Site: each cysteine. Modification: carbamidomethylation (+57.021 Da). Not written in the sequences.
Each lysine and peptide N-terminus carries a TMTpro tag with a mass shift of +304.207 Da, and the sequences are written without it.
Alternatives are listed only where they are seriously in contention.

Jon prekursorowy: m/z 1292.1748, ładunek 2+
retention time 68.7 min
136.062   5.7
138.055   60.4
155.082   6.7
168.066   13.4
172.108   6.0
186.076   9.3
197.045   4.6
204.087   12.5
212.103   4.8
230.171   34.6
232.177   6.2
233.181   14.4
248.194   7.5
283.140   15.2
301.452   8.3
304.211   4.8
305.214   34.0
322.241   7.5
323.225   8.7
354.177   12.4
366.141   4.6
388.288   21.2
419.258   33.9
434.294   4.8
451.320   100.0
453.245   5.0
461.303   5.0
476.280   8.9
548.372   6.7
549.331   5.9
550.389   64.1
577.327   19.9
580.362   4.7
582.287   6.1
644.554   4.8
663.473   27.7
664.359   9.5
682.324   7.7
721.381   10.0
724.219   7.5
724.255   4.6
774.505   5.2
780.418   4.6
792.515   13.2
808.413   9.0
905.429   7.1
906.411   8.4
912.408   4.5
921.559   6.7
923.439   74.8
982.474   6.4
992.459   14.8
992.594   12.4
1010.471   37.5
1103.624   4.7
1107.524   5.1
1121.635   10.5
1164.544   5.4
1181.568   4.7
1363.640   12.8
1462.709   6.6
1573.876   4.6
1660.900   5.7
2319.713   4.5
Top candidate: NGTSGSDSPGQAVEAEEIVK
P(correct): 0.99
Other possibilities: none
Modified residues: only the fixed ones; Calculated monoisotopic mass: 2582.3321 Da; Precursor error: +1.1 ppm; Bonds covered: 18 of 19; Source protein: CTD small phosphatase-like protein 2 (Ctdspl2, Q8BG15); Position in protein: 158-177; Precursor neutral mass: 2582.335 Da
Explained peaks: 451.320 y(1); 923.439 b(7); 550.389 y(2); 1010.471 b(8); 305.214 intact tag; 419.258 b(1); 663.473 y(3); 577.327 b(3); 283.140 internal-PGQ; 992.459 b(8)-H2O; 792.515 y(4); 1363.640 b(12); 992.594 y(6); 354.177 internal-PGQA; 1121.635 y(7); 721.381 b(5); 664.359 b(4); 808.413 b(6); 476.280 b(2); 906.411 b(7)-NH3; 905.429 b(7)-H2O; 921.559 y(5); 155.082 internal-PG; 1462.709 b(13); 982.474 a(8); 582.287 internal-PGQAVE; 549.331 a(3); 1660.900 y(13); 1164.544 b(10); 774.505 y(4)-H2O; 1107.524 b(9); 453.245 internal-PGQAV; 434.294 y(1)-NH3; 1103.624 y(7)-H2O; 780.418 a(6); 1573.876 y(12)

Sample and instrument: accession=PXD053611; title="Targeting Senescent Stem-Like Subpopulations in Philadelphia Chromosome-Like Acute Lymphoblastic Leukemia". The sample material stems from Mus musculus. The sample: run type: fraction series; material: leukemia cells from xenograft; health: CRLF2-rearranged Ph-like B-cell acute lymphoblastic leukemia; treatment: ruxolitinib in vivo; extract: TiO2 phosphopeptide enrichment; mixed channels: ruxolitinib 0, 3, 7, 28, 56 days in two xenograft models; fraction: 20. Enzyme used for proteolysis: trypsin. Fragment spectra were generated by HCD and measured on Q Exactive HF.